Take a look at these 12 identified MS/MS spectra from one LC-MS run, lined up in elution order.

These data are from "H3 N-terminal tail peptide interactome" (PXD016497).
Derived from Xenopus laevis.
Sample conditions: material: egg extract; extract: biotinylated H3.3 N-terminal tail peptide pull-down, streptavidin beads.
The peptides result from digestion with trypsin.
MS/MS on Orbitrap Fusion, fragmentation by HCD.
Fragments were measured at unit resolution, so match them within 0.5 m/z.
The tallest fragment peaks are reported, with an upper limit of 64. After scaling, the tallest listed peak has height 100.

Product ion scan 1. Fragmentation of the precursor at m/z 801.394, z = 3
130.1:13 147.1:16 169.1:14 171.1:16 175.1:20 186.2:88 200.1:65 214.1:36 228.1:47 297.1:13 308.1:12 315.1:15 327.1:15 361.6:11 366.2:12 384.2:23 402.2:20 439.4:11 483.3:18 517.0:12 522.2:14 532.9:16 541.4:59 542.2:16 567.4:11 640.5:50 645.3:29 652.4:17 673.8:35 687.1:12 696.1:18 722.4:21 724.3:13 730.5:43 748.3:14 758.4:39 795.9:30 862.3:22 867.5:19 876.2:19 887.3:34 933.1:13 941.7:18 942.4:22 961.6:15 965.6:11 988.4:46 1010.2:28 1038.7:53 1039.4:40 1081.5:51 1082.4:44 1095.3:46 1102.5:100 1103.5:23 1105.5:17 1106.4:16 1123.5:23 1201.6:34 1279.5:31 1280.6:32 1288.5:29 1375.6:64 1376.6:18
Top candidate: NVLGHMQQGGTPTPFDRNFGTK
Reliability: secure, 99%
Interpreted peaks: 147.1 is y1; 722.4 is y6; 361.6 is y6²⁺; 1081.5 is y9; 541.4 is y9²⁺; 1279.5 is y11; 640.5 is y11²⁺; 748.3 is y14²⁺; 876.2 is y16²⁺; 941.7 is y17²⁺; 1010.2 is y18²⁺; 673.8 is y18³⁺; 1038.7 is y19²⁺; 1095.3 is y20²⁺; 730.5 is y20³⁺; 214.1 is b2; 327.1 is b3; 384.2 is b4; 652.4 is b6; 965.6 is b9; 483.3 is b9²⁺; 1123.5 is b11; 130.1 is y1-NH3; 366.2 is b4-H2O; 1105.5 is b11-H2O; 186.2 is a2; 1082.4 is y9+i

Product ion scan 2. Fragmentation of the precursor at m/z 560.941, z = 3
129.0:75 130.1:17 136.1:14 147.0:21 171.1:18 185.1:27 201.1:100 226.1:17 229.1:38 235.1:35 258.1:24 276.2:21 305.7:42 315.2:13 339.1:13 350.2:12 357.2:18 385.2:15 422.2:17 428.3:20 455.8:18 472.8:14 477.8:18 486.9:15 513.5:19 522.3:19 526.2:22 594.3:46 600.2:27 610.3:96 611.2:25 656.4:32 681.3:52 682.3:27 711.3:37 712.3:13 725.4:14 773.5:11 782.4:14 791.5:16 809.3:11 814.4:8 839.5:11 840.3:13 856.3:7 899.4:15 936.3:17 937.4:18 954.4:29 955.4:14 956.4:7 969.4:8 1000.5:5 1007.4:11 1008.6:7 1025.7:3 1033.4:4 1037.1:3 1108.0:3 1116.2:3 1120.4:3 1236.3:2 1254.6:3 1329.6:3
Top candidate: DLAKDIAGDTSGDFQK
Reliability: secure, 99%
Interpreted peaks: 147.0 is y1; 422.2 is y3; 594.3 is y5; 681.3 is y6; 782.4 is y7; 954.4 is y9; 477.8 is y9²⁺; 513.5 is y10²⁺; 229.1 is b2; 428.3 is b4; 656.4 is b6; 899.4 is b9; 1000.5 is b10; 129.0 is y1-H2O; 258.1 is y2-NH3; 937.4 is y9-NH3; 1007.4 is y10-H2O; 1120.4 is y11-H2O; 526.2 is b5-NH3; 201.1 is a2; 682.3 is y6+i; 955.4 is y9+i; 1008.6 is y10-H2O+i

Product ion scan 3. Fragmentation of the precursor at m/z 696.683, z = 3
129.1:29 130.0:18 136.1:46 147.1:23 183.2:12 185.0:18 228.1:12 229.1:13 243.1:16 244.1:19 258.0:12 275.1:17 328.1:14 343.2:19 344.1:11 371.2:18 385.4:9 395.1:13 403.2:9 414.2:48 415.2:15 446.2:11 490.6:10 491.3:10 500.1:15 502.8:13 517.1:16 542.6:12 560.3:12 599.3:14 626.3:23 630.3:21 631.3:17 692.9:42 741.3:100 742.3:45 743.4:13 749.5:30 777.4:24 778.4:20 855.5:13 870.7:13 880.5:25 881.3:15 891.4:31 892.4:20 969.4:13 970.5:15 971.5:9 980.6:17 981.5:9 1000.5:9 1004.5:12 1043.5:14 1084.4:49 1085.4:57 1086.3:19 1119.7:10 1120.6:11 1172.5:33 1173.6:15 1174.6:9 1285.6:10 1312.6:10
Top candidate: RADAPDDLDDLNFLNQKK
Reliability: secure, 99%
Interpreted peaks: 147.1 is y1; 275.1 is y2; 403.2 is y3; 517.1 is y4; 630.3 is y5; 777.4 is y6; 891.4 is y7; 446.2 is y7²⁺; 1004.5 is y8; 502.8 is y8²⁺; 1119.7 is y9; 560.3 is y9²⁺; 228.1 is b2; 343.2 is b3; 414.2 is b4; 626.3 is b6; 741.3 is b7; 371.2 is b7²⁺; 969.4 is b9; 1084.4 is b10; 542.6 is b10²⁺; 599.3 is b11²⁺; 129.1 is a1 or y1-H2O; 415.2 is b4+i; 742.3 is b7+i; 892.4 is y7+i

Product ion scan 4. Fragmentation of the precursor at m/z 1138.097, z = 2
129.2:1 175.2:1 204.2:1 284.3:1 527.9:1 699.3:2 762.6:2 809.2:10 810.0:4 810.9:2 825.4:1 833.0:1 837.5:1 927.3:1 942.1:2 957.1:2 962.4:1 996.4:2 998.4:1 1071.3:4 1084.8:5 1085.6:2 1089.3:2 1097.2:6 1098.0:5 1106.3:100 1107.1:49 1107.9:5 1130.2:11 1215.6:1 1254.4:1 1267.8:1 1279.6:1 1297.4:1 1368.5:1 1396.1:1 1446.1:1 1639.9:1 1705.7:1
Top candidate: GLLLM[Oxidation]DTTFRDAHQSLLATR
Reliability: probable, 90%
Interpreted peaks: 175.2 is y1; 809.2 is y14²⁺

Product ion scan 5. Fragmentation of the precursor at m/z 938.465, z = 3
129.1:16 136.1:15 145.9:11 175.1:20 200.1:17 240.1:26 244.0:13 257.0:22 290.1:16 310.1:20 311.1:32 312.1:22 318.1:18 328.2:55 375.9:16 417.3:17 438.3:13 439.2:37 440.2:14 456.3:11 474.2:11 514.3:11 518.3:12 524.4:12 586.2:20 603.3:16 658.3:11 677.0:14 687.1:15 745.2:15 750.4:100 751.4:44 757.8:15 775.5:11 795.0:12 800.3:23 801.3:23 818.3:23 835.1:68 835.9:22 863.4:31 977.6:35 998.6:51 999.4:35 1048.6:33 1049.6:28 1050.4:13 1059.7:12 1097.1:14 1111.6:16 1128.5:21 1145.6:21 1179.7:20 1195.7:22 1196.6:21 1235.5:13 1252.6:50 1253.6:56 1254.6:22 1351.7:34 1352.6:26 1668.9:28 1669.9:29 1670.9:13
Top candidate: QQAQFTNPETPGYVGFANLPNQVHR
Reliability: secure, 99%
Interpreted peaks: 175.1 is y1; 312.1 is y2; 750.4 is y6; 375.9 is y6²⁺; 863.4 is y7; 977.6 is y8; 1048.6 is y9; 1195.7 is y10; 1252.6 is y11; 1351.7 is y12; 757.8 is y13²⁺; 1668.9 is y15; 835.1 is y15²⁺; 998.6 is y18²⁺; 1179.7 is y21²⁺; 257.0 is b2; 129.1 is b2²⁺; 328.2 is b3; 456.3 is b4; 603.3 is b5; 818.3 is b7; 1145.6 is b10; 1097.1 is y20-H2O²⁺; 240.1 is b2-NH3; 310.1 is b3-H2O; 311.1 is b3-NH3; 439.2 is b4-NH3; 586.2 is b5-NH3; 800.3 is b7-H2O; 1128.5 is b10-NH3; 136.1 is imm(Y); 440.2 is b4-NH3+i; 751.4 is y6+i; 1196.6 is y10+i; 1352.6 is y12+i; 1669.9 is y15+i

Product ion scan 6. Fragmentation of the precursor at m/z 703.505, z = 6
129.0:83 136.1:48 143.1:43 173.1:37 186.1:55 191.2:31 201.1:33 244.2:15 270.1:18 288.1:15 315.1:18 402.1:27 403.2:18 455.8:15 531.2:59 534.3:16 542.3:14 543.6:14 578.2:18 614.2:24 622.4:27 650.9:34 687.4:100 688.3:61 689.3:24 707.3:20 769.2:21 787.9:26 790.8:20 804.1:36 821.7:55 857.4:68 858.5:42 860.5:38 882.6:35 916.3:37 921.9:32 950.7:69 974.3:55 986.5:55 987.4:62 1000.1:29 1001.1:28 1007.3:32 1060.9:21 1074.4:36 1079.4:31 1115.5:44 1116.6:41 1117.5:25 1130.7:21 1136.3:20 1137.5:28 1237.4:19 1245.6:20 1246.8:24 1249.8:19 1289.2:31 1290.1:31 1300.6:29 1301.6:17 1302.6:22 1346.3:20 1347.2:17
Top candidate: ISSMNSAHCEHVEDEGESRYVLTDIIGKEEGIGVENLR
Reliability: probable, 90%
Interpreted peaks: 402.1 is y3; 531.2 is y4; 687.4 is y6; 857.4 is y8; 986.5 is y9; 1115.5 is y10; 622.4 is y11²⁺; 1300.6 is y12; 650.9 is y12²⁺; 1137.5 is y20²⁺; 1245.6 is y22²⁺; 974.3 is y26³⁺; 1007.3 is y27³⁺; 201.1 is b2; 1237.4 is b22²⁺; 173.1 is a2; 270.1 is b3-H2O or y2-H2O; 288.1 is b3 or y2; 787.9 is y21³⁺ or b21³⁺; 136.1 is imm(Y); 858.5 is y8+i; 1301.6 is y12+i

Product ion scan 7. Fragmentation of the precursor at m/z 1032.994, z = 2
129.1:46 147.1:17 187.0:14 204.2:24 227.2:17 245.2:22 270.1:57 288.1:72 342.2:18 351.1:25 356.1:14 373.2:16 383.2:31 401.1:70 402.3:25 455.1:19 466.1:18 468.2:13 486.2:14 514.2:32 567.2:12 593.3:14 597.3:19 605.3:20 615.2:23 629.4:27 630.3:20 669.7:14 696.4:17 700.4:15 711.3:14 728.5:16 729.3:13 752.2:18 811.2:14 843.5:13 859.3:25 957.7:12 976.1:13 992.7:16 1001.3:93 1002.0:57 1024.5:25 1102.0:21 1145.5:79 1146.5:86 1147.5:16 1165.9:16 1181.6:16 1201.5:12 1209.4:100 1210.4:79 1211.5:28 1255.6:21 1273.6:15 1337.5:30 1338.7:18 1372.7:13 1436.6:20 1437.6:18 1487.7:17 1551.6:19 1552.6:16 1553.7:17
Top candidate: SSILLDVKPWDDETDM[Oxidation]GK
Reliability: secure, 99%
Interpreted peaks: 204.2 is y2; 351.1 is y3; 466.1 is y4; 567.2 is y5; 696.4 is y6; 811.2 is y7; 1209.4 is y10; 605.3 is y10²⁺; 1337.5 is y11; 1436.6 is y12; 1551.6 is y13; 288.1 is b3; 401.1 is b4; 514.2 is b5; 629.4 is b6; 728.5 is b7; 129.1 is y1-H2O; 187.0 is y2-NH3; 270.1 is b3-H2O; 383.2 is b4-H2O; 373.2 is a4; 486.2 is a5; 700.4 is a7; 147.1 is y1 or a2; 402.3 is b4+i; 1210.4 is y10+i; 1338.7 is y11+i; 1437.6 is y12+i; 1552.6 is y13+i

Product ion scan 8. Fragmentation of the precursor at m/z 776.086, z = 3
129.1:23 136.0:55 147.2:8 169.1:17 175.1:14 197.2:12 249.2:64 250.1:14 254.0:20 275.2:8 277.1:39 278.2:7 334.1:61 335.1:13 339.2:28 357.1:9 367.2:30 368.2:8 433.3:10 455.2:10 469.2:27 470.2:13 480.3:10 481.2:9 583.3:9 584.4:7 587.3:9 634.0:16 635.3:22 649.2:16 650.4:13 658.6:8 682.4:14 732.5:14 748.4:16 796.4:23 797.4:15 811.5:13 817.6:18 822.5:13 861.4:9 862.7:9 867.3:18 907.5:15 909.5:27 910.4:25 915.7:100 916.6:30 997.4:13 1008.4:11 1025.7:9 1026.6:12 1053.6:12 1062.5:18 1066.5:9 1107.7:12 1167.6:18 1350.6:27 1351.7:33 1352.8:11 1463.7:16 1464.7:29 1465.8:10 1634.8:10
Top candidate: IYGYPVGIIGNNGVLFSESAKK
Reliability: secure, 99%
Interpreted peaks: 147.2 is y1; 275.2 is y2; 433.3 is y4; 649.2 is y6; 796.4 is y7; 909.5 is y8; 455.2 is y8²⁺; 1008.4 is y9; 1350.6 is y13; 1463.7 is y14; 732.5 is y14²⁺; 817.6 is y16²⁺; 867.3 is y17²⁺; 915.7 is y18²⁺; 997.4 is y19²⁺; 1025.7 is y20²⁺; 277.1 is b2; 334.1 is b3; 1026.6 is b20²⁺; 249.2 is a2; 469.2 is a4; 136.0 is imm(Y)

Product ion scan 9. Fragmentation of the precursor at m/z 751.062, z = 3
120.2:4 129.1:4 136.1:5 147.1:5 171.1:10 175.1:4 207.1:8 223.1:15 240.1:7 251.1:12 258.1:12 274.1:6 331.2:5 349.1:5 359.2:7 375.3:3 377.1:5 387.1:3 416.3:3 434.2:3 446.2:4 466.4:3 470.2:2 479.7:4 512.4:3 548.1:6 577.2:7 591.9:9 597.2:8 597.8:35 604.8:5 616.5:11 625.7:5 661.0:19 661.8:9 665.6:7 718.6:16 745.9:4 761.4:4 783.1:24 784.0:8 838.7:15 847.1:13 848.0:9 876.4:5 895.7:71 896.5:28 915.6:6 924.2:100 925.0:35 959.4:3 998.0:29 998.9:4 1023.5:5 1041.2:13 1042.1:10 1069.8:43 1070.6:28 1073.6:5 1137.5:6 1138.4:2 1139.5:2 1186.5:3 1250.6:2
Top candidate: IGSFGPQEDLLYLRASELSR
Reliability: secure, 99%
Interpreted peaks: 175.1 is y1; 375.3 is y3; 718.6 is y12²⁺; 783.1 is y13²⁺; 847.1 is y14²⁺; 895.7 is y15²⁺; 597.8 is y15³⁺; 924.2 is y16²⁺; 616.5 is y16³⁺; 998.0 is y17²⁺; 1041.2 is y18²⁺; 1069.8 is y19²⁺; 171.1 is b2; 258.1 is b3; 240.1 is b3-H2O; 387.1 is b4-H2O; 1139.5 is b11-H2O; 661.0 is y11²⁺ or b12²⁺; 120.2 is imm(F); 136.1 is imm(Y)

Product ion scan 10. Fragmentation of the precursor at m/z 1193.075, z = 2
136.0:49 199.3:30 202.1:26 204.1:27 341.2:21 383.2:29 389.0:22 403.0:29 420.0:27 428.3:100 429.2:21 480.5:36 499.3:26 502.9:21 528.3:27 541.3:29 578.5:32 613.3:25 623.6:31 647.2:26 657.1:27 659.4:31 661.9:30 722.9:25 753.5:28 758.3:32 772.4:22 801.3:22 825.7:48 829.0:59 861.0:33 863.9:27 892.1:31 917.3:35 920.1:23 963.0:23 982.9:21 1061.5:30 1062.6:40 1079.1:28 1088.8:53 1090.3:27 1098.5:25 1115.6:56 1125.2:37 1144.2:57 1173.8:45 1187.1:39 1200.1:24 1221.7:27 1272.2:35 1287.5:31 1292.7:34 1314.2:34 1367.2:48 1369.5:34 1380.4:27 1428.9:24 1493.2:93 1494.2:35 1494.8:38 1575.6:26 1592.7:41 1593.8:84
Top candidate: YDNSLTVVSNASCTTNCLAPLAK
Reliability: probable, 90%
Interpreted peaks: 428.3 is y4; 499.3 is y5; 1221.7 is y12; 1292.7 is y13; 647.2 is y13²⁺; 1592.7 is y16; 1575.6 is y16-NH3; 429.2 is y4+i

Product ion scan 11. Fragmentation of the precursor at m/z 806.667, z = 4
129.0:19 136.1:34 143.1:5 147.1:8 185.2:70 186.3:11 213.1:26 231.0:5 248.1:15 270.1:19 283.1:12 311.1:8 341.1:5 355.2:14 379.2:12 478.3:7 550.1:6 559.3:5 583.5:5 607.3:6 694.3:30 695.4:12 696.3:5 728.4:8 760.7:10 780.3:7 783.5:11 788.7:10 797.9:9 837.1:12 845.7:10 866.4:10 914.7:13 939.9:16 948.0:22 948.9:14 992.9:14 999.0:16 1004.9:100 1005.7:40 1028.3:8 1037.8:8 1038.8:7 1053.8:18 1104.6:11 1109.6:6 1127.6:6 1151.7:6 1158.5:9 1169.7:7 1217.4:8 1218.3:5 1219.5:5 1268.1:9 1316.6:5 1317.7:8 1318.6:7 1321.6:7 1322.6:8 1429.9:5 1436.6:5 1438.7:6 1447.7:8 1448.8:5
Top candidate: LVGIVTSRDIDFLTEKDYSTYLSEVMTK
Reliability: secure, 99%
Interpreted peaks: 147.1 is y1; 248.1 is y2; 379.2 is y3; 478.3 is y4; 607.3 is y5; 694.3 is y6; 1158.5 is y10; 1321.6 is y11; 1436.6 is y12; 1028.3 is y17²⁺; 948.0 is y24³⁺; 1004.9 is y26³⁺; 1037.8 is y27³⁺; 213.1 is b2; 270.1 is b3; 583.5 is b6; 1169.7 is b11; 1316.6 is b12; 1429.9 is b13; 1127.6 is b20²⁺; 992.9 is b26³⁺; 129.0 is y1-H2O; 1151.7 is b11-H2O; 185.2 is a2; 355.2 is a4; 136.1 is imm(Y); 695.4 is y6+i

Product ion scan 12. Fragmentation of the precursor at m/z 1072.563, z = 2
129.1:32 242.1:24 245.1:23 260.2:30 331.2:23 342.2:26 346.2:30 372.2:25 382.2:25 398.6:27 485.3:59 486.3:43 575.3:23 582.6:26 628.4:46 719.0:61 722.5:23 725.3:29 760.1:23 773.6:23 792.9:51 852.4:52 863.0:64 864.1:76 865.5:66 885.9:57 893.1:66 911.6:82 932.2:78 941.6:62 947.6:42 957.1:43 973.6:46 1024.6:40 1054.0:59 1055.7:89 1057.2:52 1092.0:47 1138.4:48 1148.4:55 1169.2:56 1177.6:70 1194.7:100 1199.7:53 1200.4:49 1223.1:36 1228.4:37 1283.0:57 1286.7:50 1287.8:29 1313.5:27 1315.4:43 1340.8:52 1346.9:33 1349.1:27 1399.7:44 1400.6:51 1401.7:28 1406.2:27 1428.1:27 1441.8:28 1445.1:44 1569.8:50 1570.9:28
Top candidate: MITSAAGILSLLDEDEPQLK
Reliability: probable, 90%
Interpreted peaks: 260.2 is y2; 485.3 is y4; 973.6 is y8; 1199.7 is y10; 1286.7 is y11; 1399.7 is y12; 1569.8 is y14; 245.1 is b2; 346.2 is b3; 575.3 is b6; 129.1 is y1-H2O; 242.1 is y2-H2O; 1287.8 is y11+i; 1570.9 is y14+i